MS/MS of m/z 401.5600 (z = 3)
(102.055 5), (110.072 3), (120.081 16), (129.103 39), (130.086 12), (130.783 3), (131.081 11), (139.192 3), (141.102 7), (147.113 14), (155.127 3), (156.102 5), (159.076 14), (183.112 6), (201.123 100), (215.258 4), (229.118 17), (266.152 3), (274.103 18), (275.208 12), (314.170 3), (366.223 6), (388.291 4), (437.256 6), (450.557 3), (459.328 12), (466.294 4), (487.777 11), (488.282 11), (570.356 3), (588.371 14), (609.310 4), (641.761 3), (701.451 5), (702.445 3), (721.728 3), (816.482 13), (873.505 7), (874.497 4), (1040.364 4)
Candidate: DLTGDLEALKK
Estimated confidence: 0.99
PTMs: none | Intensity explained: 79% | Cleavages seen: 9 of 10 | Protein match: Rho GDP-dissociation inhibitor 2 (ARHGDIB, P52566) | Residues: 86-96 | Organism: Homo sapiens | Neutral mass: 1201.658 Da
Labelled peaks: 102.06 imm. E, 129.10 y1-18, 130.09 y1-17, 131.08 int. TG-28, 147.11 y1, 159.08 int. TG, 201.12 a2, 229.12 b2, 274.10 int. TGD, 275.21 y2, 314.17 int. LEA, 388.29 y3, 437.26 y8^2, 459.33 y4, 487.78 y9^2, 488.28 y9^2 isotope, 570.36 y5-18, 588.37 y5, 701.45 y6, 816.48 y7, 873.51 y8

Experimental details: Sample from Homo sapiens. The sample: material: formalin-fixed paraffin-embedded tumor tissue; clinical group: diffuse large B-cell lymphoma; mixed: patient tumor and super-SILAC cell line standard; extract: tryptic peptides, strong anion exchange fractionation. Method used for fragmentation: HCD.